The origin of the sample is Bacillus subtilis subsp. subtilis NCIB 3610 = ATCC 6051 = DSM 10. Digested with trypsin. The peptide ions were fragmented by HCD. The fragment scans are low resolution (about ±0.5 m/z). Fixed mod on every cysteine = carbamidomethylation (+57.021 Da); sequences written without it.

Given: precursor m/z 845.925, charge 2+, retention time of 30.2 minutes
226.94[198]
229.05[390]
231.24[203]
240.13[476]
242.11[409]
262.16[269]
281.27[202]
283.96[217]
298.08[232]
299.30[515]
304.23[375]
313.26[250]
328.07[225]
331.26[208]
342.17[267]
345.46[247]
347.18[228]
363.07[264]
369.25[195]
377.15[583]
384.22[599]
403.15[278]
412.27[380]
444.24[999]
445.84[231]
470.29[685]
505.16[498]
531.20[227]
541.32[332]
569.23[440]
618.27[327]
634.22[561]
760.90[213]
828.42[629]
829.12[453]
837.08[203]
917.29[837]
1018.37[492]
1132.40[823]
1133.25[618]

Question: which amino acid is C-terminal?
Arginine, i.e. R.

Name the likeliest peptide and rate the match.
  KVALFNTAPDNSEER | 99%

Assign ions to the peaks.
281.27	b3-H2O
299.30	b3
304.23	y2
384.22	a4
412.27	b4
541.32	b5-H2O
634.22	y5
828.42	b8-NH3
837.08	precursor-H2O++
917.29	y8
1018.37	y9
1132.40	y10
1133.25	y10 13C

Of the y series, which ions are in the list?
y2, y5, y8, y9 and y10.

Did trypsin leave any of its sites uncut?
1, located after K1.